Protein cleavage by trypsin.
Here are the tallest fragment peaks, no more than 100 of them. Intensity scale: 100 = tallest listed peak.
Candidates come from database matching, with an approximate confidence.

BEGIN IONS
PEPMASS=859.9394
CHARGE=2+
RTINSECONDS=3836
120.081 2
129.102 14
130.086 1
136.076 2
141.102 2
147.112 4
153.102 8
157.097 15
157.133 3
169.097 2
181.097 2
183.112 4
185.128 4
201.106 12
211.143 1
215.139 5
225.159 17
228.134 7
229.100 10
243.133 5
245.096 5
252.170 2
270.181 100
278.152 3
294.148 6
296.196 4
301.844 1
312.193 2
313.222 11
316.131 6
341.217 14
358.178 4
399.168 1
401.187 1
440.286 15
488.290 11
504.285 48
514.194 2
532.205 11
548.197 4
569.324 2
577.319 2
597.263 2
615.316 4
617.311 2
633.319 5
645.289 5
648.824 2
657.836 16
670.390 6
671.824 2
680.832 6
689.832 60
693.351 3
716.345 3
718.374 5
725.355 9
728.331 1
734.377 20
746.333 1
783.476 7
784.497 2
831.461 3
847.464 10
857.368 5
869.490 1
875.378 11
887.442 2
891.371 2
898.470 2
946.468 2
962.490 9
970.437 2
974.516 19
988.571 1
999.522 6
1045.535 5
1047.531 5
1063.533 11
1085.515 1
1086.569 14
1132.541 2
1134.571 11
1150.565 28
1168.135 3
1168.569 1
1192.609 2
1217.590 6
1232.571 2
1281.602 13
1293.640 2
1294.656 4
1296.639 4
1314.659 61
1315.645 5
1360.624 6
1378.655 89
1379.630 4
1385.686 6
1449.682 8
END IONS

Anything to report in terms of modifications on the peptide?
Yes, list oxidation on M15.

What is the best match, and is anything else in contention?
GVLAPMSTDITEPLM[Oxidation]K
Assignment confidence: confident, 99%
Alternative assignments: none found

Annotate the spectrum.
{"a2": 129.102, "y1-NH3": 130.086, "internal-AP-CO": 141.102, "y1": 147.112, "b2": 157.097, "internal-LA-CO": 157.133, "internal-AP": 169.097, "internal-LA": 185.128, "internal-PM-CO": 201.106, "internal-PL": 211.143, "internal-IT": 215.139, "internal-PM": 229.100, "b3-H2O": 252.170, "b3": 270.181, "y2": 294.148, "a4": 313.222, "internal-PMS": 316.131, "b4": 341.217, "internal-PLM[Oxidation]": 358.178, "y4-CH4SO": 440.286, "y4": 504.285, "internal-PMSTD": 532.205, "y5-H2O": 615.316, "y5": 633.319, "internal-PMSTDI": 645.289, "y12-CH4SO++": 657.836, "y12-H2O++": 680.832, "y12++": 689.832, "y13-CH4SO++": 693.351, "y13-H2O++": 716.345, "y13++": 725.355, "y6": 734.377, "y7": 847.464, "y8": 962.490, "y9-H2O": 1045.535, "y9": 1063.533, "y10-CH4SO": 1086.569, "y10-H2O": 1132.541, "y10": 1150.565, "y11": 1281.602, "y12-CH4SO": 1314.659, "y12": 1378.655, "y13": 1449.682}

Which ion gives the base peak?
The peak at m/z 270.181 is assigned to b3, which represents the first 3 residues (GVL), charge 1+.

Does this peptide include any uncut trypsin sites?
The peptide contains none.

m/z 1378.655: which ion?
The ion at m/z 1378.655 is y12, corresponding to the last 12 residues (PMSTDITEPLMK), charge 1+.

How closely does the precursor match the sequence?
+0.7 ppm, based on a calculated m/z of 859.9388.